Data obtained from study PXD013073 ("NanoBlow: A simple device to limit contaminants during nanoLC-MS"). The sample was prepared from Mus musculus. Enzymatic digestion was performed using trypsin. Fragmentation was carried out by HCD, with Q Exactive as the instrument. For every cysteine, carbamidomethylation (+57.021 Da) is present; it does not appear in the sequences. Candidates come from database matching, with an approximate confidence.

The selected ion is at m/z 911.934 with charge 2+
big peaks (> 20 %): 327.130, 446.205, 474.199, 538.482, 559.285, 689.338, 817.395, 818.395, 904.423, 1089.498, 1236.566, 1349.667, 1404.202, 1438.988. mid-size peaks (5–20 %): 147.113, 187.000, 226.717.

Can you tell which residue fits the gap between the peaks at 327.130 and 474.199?
Peak-to-peak difference 147.069; matches phenylalanine (F), residue mass 147.068.

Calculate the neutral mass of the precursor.
1821.853 Da, obtained as 2 × (m/z − 1.00728).

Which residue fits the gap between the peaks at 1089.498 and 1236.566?
With a residue mass of 147.068, phenylalanine (F) matches the gap of 147.068.

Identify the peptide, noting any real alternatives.
PDNFIFGQSGAGNNWAK - 99%

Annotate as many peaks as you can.
y1 147.113, y6 689.338, y8 817.395, y9 904.423, y11 1089.498, y12 1236.566, y13 1349.667, b3 327.130, b4 474.199, a4 446.205, y8 13C 818.395

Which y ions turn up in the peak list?
y1, y6, y8, y9, y11, y12 and y13.